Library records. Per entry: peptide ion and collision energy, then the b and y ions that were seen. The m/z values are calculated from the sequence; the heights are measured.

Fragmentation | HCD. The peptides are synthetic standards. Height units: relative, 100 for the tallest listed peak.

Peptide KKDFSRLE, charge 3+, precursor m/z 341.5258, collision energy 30
129.102[31] <b2 2+>
148.060[37] <y1>
186.616[2] <b3 2+>
257.197[2] <b2>
261.145[11] <y2>
326.177[2] <y5 2+>
372.224[4] <b3>
381.716[5] <b6 2+>
417.246[41] <y3>
438.259[2] <b7 2+>
447.738[12] <y7 2+>
504.278[100] <y4>
606.325[4] <b5>
651.346[23] <y5>
766.373[18] <y6>

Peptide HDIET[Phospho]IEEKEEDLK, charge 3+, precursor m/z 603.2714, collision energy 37
147.113[71] <y1>
253.093[83] <b2>
260.197[100] <y2>
366.177[29] <b3>
375.224[7] <y3>
381.206[5] <y6 2+>
495.220[34] <b4>
504.266[11] <y4>
633.309[26] <y5>
761.404[18] <y6>
890.447[20] <y7>
1019.489[20] <y8>
1313.587[6] <y10>

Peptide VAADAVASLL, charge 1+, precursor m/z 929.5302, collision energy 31
171.113[12] <b2>
242.150[11] <b3>
245.186[3] <y2>
332.218[3] <y3>
357.177[50] <b4>
428.214[100] <b5>
527.282[34] <b6>
598.320[12] <b7>
685.352[7] <b8>

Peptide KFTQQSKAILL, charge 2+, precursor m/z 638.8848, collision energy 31
132.102[7] <y1>
245.186[79] <y2>
276.171[30] <b2>
358.270[4] <y3>
377.218[12] <b3>
424.735[6] <b7 2+>
460.253[72] <b8 2+>
505.277[11] <b4>
516.795[100] <b9 2+>
557.402[5] <y5>
573.338[46] <b10 2+>
633.336[20] <b5>
644.434[9] <y6>
720.367[33] <b6>
772.493[10] <y7>
848.462[43] <b7>
900.551[5] <y8>
919.500[59] <b8>
1001.599[23] <y9>
1032.584[78] <b9>
1145.668[6] <b10>
1148.667[15] <y10>

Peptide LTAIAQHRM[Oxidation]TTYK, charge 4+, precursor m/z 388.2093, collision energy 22
147.113[4] <y1>
215.139[13] <b2>
286.176[3] <b3>
310.176[1] <y2>
384.526[6] <y9 3+>
408.208[3] <y6 2+>
422.220[22] <y10 3+>
445.899[92] <y11 3+>
476.737[10] <y7 2+>
479.582[96] <y12 3+>
540.766[10] <y8 2+>
576.285[100] <y9 2+>
632.827[78] <y10 2+>
668.346[19] <y11 2+>

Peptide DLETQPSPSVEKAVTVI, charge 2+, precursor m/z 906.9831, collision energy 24
132.102[2] <y1>
229.118[33] <b2>
231.170[20] <y2>
332.218[17] <y3>
358.161[55] <b3>
431.286[2] <y4>
459.209[38] <b4>
521.811[3] <y10 2+>
587.267[46] <b5>
613.853[17] <y12 2+>
630.419[6] <y6>
677.882[8] <y13 2+>
684.320[3] <b6>
691.844[10] <b13 2+>
728.406[8] <y14 2+>
741.378[14] <b14 2+>
759.461[6] <y7>
771.352[7] <b7>
791.902[37] <b15 2+>
792.928[4] <y15 2+>
841.436[27] <b16 2+>
858.529[1] <y8>
955.437[1] <b9>
1042.614[17] <y10>
1054.505[2] <b10>
1129.646[5] <y11>
1183.548[2] <b11>
1226.699[100] <y12>
1354.758[3] <y13>
1382.680[3] <b13>
1455.805[1] <y14>
1481.748[8] <b14>

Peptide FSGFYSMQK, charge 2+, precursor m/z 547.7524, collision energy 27
147.113[7] <y1>
235.108[45] <b2>
275.171[8] <y2>
292.129[12] <b3>
402.191[2] <y6 2+>
406.212[7] <y3>
439.198[3] <b4>
474.218[3] <y8 2+>
493.244[22] <y4>
602.261[1] <b5>
656.307[43] <y5>
803.376[13] <y6>
860.397[100] <y7>
947.429[60] <y8>

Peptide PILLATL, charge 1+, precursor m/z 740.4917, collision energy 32
211.144[71] <b2>
233.150[7] <y2>
304.187[3] <y3>
324.228[100] <b3>
417.271[3] <y4>
437.312[33] <b4>
508.349[19] <b5>
609.397[9] <b6>

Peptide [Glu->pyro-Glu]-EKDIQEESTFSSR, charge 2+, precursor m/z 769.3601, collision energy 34
175.119[14] <y1>
240.134[40] <b2>
262.151[8] <y2>
349.183[18] <y3>
355.161[100] <b3>
468.245[27] <b4>
496.251[16] <y4>
596.304[6] <b5>
597.299[17] <y5>
684.331[46] <y6>
713.844[1] <y12 2+>
725.346[3] <b6>
813.374[50] <y7>
854.389[2] <b7>
941.421[1] <b8>
942.416[77] <y8>
1070.475[71] <y9>
1183.559[14] <y10>
1298.586[13] <y11>

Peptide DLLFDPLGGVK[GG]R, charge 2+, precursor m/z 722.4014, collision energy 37
175.119[5] <y1>
229.118[44] <b2>
342.202[12] <b3>
417.257[2] <y2>
420.756[8] <y7 2+>
516.325[1] <y3>
573.347[5] <y4>
630.368[22] <y5>
743.452[8] <y6>
840.505[100] <y7>
955.532[20] <y8>
1102.600[15] <y9>
1215.684[3] <y10>